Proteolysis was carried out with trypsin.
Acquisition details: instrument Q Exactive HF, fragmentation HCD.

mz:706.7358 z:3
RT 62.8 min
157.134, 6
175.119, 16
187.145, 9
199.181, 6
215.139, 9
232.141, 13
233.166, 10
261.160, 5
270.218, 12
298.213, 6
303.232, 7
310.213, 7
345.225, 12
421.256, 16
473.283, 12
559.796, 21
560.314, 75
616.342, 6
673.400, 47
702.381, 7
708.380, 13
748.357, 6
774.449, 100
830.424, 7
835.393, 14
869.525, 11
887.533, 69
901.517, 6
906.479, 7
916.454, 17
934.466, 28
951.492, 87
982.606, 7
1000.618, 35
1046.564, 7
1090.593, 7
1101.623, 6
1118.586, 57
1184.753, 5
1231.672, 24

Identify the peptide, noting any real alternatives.
1) GLIHPDDSVK[Propionyl]ILTLSQIGR (strong)

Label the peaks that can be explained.
y1 +R 175.119
y2 +G 232.141
y3 +I 345.225
y4 +Q 473.283
y5 +S 560.314
y6 +L 673.400
y7 +T 774.449
y8 +L 887.533
y9 +I 1000.618
b4 421.256
b7 +PDD 748.357
b8 +S 835.393
b9 +V 934.466
b10 +K[Propionyl] 1118.586
b10^2 559.796
b11 +I 1231.672
b11^2 616.342
y8-H2O 869.525
y9-H2O 982.606
b9-H2O 916.454
a10 1090.593
int. LT-CO 187.145
int. LT 215.139
int. K[Propionyl]I-CO 270.218
int. K[Propionyl]I 298.213

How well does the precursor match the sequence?
The error is +0.5 ppm, given a calculated m/z of 706.7354.

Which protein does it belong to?
26S proteasome non-ATPase regulatory subunit 5 (PSMD5, Q16401), residues 91 to 109.